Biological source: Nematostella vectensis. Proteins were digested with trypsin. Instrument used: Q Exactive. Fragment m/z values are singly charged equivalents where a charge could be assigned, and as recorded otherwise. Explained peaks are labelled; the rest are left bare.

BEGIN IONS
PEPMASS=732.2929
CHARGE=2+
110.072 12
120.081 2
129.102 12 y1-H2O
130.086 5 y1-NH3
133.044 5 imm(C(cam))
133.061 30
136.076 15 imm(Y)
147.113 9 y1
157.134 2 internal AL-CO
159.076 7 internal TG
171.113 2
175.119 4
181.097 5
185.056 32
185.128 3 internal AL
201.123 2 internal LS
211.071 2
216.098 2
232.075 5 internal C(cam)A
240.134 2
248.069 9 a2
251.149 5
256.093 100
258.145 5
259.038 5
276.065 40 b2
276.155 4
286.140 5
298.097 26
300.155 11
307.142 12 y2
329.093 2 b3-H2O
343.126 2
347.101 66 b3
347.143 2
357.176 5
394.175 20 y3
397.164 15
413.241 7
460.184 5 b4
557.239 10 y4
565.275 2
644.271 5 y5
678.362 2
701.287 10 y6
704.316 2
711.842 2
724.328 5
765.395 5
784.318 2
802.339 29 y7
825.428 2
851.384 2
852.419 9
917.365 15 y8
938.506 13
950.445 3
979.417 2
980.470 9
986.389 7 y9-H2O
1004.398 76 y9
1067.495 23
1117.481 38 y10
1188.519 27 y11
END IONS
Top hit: DC(cam)ALSDTGSYSC(cam)K, 99%
Mods: carbamidomethylation on C2 and carbamidomethylation on C12 | Elemental formula: C57H90N16O25S2 | Calculated monoisotopic mass: 1462.5704 Da | Intensity explained: 54% | Cleavages seen: 11 of 12 | Taxon: Nematostella vectensis